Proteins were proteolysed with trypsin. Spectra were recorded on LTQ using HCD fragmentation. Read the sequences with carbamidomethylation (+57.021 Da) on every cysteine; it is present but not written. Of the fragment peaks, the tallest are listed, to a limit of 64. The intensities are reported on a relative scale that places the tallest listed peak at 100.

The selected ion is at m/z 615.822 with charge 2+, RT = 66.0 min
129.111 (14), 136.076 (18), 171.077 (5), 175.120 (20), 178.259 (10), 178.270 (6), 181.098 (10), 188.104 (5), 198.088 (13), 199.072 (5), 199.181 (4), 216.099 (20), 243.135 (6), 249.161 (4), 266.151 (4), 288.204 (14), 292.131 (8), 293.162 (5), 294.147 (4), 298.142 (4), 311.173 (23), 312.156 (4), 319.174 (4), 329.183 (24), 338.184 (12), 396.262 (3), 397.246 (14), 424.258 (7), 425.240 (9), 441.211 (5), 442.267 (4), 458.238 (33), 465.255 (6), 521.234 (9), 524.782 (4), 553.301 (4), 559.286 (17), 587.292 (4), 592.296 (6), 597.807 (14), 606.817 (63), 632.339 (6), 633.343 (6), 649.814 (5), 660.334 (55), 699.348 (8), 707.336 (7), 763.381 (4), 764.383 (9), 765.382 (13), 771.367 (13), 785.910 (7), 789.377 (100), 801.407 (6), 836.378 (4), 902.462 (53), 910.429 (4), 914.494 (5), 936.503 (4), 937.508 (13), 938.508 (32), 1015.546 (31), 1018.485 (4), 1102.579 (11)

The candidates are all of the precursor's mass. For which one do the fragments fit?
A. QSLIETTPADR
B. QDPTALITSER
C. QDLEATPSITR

The answer is QSLIETTPADR, option A.

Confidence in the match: 99%
Interpreted peaks:
m/z 789.38: y7+
m/z 606.82: p-H2O++
m/z 660.33: y6+
m/z 902.46: y8+
m/z 458.24: y4+
m/z 1015.55: y9+
m/z 329.18: b3+
m/z 311.17: b3-H2O+
m/z 216.10: b2+
m/z 175.12: y1+
m/z 559.29: y5+
m/z 198.09: b2-H2O+
m/z 771.37: y7-H2O+
m/z 1102.58: y10+
m/z 425.24: b4-NH3+
m/z 424.26: b4-H2O+
m/z 243.14: IE internal
m/z 188.10: a2+
m/z 441.21: y4-NH3+
m/z 199.07: b2-NH3+
m/z 553.30: b5-H2O+
m/z 312.16: b3-NH3+
m/z 442.27: b4+